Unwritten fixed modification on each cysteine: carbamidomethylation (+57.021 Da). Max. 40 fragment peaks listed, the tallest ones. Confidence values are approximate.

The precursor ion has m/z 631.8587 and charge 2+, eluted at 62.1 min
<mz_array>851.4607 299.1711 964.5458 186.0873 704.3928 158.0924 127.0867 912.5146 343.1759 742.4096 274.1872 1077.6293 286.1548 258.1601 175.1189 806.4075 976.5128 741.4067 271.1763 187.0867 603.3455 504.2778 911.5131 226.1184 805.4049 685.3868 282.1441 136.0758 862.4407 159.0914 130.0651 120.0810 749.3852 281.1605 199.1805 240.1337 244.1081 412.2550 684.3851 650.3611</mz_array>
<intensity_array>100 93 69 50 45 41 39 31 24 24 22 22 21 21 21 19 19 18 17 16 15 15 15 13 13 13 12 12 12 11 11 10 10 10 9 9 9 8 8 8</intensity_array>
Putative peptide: NALLFTVTEVR
Confidence: very high
Modifications: none; Theoretical neutral mass: 1261.7030 Da; Error: -0.2 ppm; Explained intensity: 61%; Bonds covered: 8 of 10; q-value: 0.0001; Species: Moorella thermoacetica; Stretches of unproven order: N1-A2, T8-E9
Peaks accounted for: y1 (175.1189), y2 (274.1872), y4 (504.2778), y5 (603.3455), y6 (704.3928), y7 (851.4607), y8 (964.5458), y9 (1077.6293), b2 (186.0873), b3 (299.1711), b4 (412.2550), b3-H2O (281.1605), b3-NH3 (282.1441), b7-NH3 (742.4096), a2 (158.0924), a3 (271.1763), imm F (120.0810)

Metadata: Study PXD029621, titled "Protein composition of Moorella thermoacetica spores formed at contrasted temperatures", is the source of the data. Species of origin: Moorella thermoacetica ATCC 39073. Sample details: strain: ATCC 39073; material: spores; treatment: sporulation at 55 °C; medium: meat liver agar; extract: total spore protein extract. Protease used: trypsin. The instrument in this experiment was Exactive Plus; ions were fragmented by HCD.